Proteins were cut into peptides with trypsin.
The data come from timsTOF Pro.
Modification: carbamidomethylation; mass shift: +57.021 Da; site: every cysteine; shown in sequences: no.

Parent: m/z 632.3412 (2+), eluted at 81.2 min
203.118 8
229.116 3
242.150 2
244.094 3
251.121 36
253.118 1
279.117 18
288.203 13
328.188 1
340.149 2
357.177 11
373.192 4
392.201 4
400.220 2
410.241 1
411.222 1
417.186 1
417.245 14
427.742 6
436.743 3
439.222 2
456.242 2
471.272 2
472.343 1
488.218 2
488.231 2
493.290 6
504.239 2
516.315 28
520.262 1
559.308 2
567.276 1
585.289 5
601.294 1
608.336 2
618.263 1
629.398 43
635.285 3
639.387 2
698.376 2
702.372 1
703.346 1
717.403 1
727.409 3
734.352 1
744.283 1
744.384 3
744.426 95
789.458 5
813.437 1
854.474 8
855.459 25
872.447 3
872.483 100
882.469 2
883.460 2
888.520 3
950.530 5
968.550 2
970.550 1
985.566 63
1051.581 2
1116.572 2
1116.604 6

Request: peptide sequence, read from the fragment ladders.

Taking the precursor at m/z 632.3412 with its charge of 2+, we get a neutral mass of 1262.668 Da.

y series, read from the C-terminus, beginning at water plus a proton (19.018):
y2 288.203: +269.185 = perhaps L/I + R (order unknown)
y3 417.245: +129.042 = E
y4 516.315: +99.070 = V
y5 629.398: +113.083 = L/I
y6 744.426: +115.028 = D
y7 872.483: +128.057 = Q
y8 985.566: +113.083 = L/I
y9 1116.604: +131.038 = M
Step from the last y ion to MH+: 147.07 = F

We read the b series from the N-terminus, starting from a proton (1.007):
b2 279.117: +278.110 = perhaps D + Y, or F + M (order unknown)
b3 392.201: +113.084 = L/I
b4 520.262: +128.061 = Q
b5 635.285: +115.023 = D

Combined: FMLQDLVE[gap 269.185]. These steps give only the mass of each gap. L = Leu or Ile.

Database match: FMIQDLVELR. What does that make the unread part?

269.185 Da is LR, whose residues add up to 269.185.
Total: 1262.669 Da calculated, 1262.668 Da from the precursor.

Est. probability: 0.99
Assignments:
y2 288.203
y3 417.245
y4 516.315
y5 629.398
y6 744.426
y7 872.483
y7++ 436.743
y8 985.566
y8++ 493.290
y9 1116.604
b2 279.117
b3 392.201
b4 520.262
b5 635.285
y3-NH3 400.220
y7-H2O 854.474
y7-NH3 855.459
y7-H2O++ 427.742
y8-NH3 968.550
b5-NH3 618.263
a2 251.121
internal DL 229.116
internal IQ 242.150
internal QD 244.094
internal DLV 328.188
internal IQD 357.177
internal MIQ 373.192
internal QDLV 456.242
internal MIQD 488.218